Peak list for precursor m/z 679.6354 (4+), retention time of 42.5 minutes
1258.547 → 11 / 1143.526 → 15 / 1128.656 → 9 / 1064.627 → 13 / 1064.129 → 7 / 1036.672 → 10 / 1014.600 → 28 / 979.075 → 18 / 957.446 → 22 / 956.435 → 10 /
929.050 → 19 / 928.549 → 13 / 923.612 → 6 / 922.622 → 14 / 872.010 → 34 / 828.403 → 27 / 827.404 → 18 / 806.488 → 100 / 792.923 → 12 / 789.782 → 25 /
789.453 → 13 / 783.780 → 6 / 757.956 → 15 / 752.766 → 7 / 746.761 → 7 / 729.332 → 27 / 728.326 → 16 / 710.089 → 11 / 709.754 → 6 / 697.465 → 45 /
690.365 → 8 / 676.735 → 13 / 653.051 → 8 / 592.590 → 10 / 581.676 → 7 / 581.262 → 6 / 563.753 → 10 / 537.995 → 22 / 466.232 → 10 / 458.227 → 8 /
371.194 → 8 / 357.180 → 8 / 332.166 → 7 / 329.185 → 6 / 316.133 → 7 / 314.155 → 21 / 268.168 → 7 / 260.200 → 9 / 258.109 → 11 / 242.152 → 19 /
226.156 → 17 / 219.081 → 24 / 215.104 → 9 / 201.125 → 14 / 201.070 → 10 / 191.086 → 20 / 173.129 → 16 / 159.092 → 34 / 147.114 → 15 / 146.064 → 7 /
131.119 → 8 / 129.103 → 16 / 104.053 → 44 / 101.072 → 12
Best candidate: MSLQEVATLMPHDLINPKPVAAVLK [confident]
Elemental formula: C122H207N31O34S2
Monoisotopic mass: 2714.4863 Da
Mass error: +9.6 ppm
Cleavages seen: 14 of 24
Explained peaks: 101.07 [imm Q], 104.05 [imm M], 129.10 [y1-H2O], 147.11 [y1], 173.13 [int SL-CO], 191.09 [a2], 201.07 [b2-H2O], 201.13 [int SL], 219.08 [b2], 226.16 [int PK], 242.15 [int LQ], 258.11 [int QE], 260.20 [y2], 268.17 [int PVA], 314.16 [b3-H2O], 329.19 [int SLQ], 332.17 [b3], 357.18 [int QEV], 371.19 [int LQE], 458.23 [int SLQE], 538.00 [y15^3], 581.68 [y16^3], 653.05 [y18^3], 676.74 [y19^3], 690.37 [int PHDLIN], 697.47 [y7], 709.75 [y20^3], 710.09 [y20^3 iso1], 752.77 [y21^3], 757.96 [y14^2], 806.49 [y15^2], 872.01 [y16^2], 922.62 [y9], 928.55 [y17^2], 929.05 [y17^2 iso1], 979.08 [y18^2], 1014.60 [y19^2], 1064.13 [y20^2], 1064.63 [y20^2 iso1], 1128.66 [y21^2]
Another precursor seems to contribute: VDWEVFDFGDK, 2+, precursor 678.82. Ions: 215.10 [b2], 466.23 [y4], 581.26 [y5], 728.33 [y6], 827.40 [y7]

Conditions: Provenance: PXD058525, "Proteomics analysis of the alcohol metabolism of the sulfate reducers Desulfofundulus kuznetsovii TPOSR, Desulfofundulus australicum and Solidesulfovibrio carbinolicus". The sample: material: cells; genotype: wild type; treatment: electron donor: methanol; dose: 20 mM; medium: sulfate basal medium with cobalt and vitamin B12; time: mid-exponential phase. Protein cleavage by trypsin. Instrument used: Orbitrap Exploris 480. Fragmentation used: HCD.